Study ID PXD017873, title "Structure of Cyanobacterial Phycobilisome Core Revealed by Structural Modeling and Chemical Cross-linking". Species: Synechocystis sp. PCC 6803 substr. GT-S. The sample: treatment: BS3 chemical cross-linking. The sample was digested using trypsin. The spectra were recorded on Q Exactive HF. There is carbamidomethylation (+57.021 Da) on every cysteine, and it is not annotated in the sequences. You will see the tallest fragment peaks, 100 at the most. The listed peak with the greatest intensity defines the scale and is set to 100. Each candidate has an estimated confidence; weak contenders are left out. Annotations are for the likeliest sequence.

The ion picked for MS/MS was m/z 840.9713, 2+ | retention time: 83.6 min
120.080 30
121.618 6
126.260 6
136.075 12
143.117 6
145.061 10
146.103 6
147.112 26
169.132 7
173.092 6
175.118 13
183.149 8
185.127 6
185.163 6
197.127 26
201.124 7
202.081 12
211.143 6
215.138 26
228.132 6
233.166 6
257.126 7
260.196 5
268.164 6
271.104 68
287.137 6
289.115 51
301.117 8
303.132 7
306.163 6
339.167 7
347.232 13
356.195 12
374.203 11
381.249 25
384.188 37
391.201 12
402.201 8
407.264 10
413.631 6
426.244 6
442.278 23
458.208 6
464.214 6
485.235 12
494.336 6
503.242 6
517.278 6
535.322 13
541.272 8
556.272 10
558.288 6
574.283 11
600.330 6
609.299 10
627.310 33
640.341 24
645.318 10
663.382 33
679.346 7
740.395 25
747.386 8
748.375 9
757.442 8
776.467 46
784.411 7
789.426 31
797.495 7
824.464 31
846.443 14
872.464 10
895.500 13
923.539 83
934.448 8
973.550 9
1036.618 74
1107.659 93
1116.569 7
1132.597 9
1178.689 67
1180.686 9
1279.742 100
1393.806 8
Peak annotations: y1 = 147.112, y2 = 260.196, y3 = 407.264, y4 = 535.322, y5 = 663.382, y6 = 776.467, y7 = 923.539, y8 = 1036.618, y9 = 1107.659, y10 = 1178.689, y11 = 1279.742, b2 = 145.061, b3 = 202.081, b4 = 289.115, b5 = 402.201, b6 = 503.242, b7 = 574.283, b8 = 645.318, b4-H2O = 271.104, b5-H2O = 384.188, b6-H2O = 485.235, b7-H2O = 556.272, b8-H2O = 627.310, b9-H2O = 740.395, a5 = 374.203, internal-TA = 173.092, internal-AL = 185.127, internal-IT-H2O = 197.127, internal-SI = 201.124, internal-IT = 215.138, internal-QQ = 257.126, internal-FLQQ = 517.278, imm F = 120.080
Possible identities:
  SGGSITAALFLQQFIK: very strong, 99%
Modifications: none | Formula: C78H125N19O22 | Share of listed intensity explained: 67% | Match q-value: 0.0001 | Taxon: Synechocystis sp. | Observed mass: 1679.928 Da